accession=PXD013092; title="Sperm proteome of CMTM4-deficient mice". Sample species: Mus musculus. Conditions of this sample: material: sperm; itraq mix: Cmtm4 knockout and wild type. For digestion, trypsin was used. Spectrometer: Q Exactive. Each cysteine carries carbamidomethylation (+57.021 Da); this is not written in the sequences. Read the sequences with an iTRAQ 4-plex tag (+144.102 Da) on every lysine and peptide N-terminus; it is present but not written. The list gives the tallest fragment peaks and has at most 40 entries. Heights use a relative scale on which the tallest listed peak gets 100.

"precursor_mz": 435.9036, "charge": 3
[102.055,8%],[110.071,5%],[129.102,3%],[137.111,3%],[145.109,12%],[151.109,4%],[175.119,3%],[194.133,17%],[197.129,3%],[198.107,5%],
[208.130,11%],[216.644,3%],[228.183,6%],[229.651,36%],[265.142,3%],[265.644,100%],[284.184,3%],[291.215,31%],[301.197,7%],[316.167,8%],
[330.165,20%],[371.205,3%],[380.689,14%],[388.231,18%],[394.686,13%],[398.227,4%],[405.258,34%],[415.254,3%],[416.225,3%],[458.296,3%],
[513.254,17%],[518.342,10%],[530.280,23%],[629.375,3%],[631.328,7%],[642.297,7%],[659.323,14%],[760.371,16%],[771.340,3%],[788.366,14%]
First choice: RNDEELNK
Estimated probability: 0.99
Chemical formula: C48[13C]6H92N16[15N]2O19
Precursor error: -2.9 ppm
Matched intensity: 75%
Bonds covered: 7 of 7
Cleavage: one end was not made by the enzyme
Order not shown by the fragments: none
Ions assigned: 291.215: y1, 405.258: y2, 518.342: y3, 151.109: b1²⁺, 415.254: b2, 208.130: b2²⁺, 530.280: b3, 265.644: b3²⁺, 659.323: b4, 330.165: b4²⁺, 788.366: b5, 394.686: b5²⁺, 388.231: y2-NH3, 629.375: y4-H2O, 398.227: b2-NH3, 513.254: b3-NH3, 642.297: b4-NH3, 771.340: b5-NH3, 631.328: a4, 760.371: a5, 102.055: immonium E, 145.109: whole tag